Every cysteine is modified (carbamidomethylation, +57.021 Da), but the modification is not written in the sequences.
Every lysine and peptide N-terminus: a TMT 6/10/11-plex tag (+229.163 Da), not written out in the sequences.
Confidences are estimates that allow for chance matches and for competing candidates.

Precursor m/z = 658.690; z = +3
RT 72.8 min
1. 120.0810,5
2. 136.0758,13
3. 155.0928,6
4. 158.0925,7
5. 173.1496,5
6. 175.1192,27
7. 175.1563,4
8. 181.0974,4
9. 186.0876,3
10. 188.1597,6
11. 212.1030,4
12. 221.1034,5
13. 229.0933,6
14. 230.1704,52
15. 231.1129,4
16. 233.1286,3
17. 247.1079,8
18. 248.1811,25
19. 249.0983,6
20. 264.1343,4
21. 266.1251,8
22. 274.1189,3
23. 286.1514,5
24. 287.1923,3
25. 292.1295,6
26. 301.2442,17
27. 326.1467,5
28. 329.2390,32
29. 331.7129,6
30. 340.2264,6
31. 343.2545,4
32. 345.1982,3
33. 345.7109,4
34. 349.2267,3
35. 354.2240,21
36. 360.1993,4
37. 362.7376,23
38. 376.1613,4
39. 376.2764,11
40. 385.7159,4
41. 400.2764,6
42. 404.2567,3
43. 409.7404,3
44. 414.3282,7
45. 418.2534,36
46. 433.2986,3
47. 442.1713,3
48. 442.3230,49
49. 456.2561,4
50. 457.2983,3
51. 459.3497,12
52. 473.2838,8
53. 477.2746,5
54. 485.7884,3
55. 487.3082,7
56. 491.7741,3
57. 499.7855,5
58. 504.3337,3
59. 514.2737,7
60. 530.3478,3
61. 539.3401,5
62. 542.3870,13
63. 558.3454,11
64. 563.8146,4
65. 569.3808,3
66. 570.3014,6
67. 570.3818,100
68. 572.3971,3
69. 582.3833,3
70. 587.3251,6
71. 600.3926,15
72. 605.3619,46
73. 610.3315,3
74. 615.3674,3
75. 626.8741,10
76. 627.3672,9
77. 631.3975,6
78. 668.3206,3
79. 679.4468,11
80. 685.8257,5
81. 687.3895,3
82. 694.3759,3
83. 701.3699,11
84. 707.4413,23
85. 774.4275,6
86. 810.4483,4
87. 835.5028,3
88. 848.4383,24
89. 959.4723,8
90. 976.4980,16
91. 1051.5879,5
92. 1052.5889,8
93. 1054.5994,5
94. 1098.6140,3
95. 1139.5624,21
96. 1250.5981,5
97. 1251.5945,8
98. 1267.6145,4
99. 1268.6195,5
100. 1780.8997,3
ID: VIQHQYQFNNLGQR, probability 99%
Modified residues: only the fixed ones | Theoretical neutral mass: 1973.0434 Da | Explained intensity: 61% | Bond coverage: 12 of 13 | Order not shown by the fragments: G12-Q13
Peaks accounted for: 175.1192 = y(1), 360.1993 = y(3), 473.2838 = y(4), 587.3251 = y(5), 701.3699 = y(6), 848.4383 = y(7), 976.4980 = y(8), 1139.5624 = y(9), 1267.6145 = y(10), 329.2390 = b(1), 442.3230 = b(2), 570.3818 = b(3), 707.4413 = b(4), 354.2240 = b(4)^2, 835.5028 = b(5), 418.2534 = b(5)^2, 499.7855 = b(6)^2, 563.8146 = b(7)^2, 694.3759 = b(9)^2, 158.0925 = y(1)-17, 286.1514 = y(2)-17, 456.2561 = y(4)-17, 570.3014 = y(5)-17, 959.4723 = y(8)-17, 1250.5981 = y(10)-17, 345.7109 = b(4)-17^2, 409.7404 = b(5)-17^2, 301.2442 = a(1), 414.3282 = a(2), 542.3870 = a(3), 679.4468 = a(4), 186.0876 = internal GQ, 229.0933 = internal NN, 264.1343 = internal QY-28, 266.1251 = internal QH, 292.1295 = internal QY, 376.1613 = internal FNN, 120.0810 = immonium F, 136.0758 = immonium Y, 230.1704 = whole tag, 1268.6195 = y(10) iso1

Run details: The sample comes from Mus musculus. The sample: material: spinal cord, Triton X-100 insoluble fraction; extract: 0.5% Triton X-100 insoluble fraction. The protein sample was treated with trypsin for digestion. For these measurements the instrument was Orbitrap Fusion Lumos.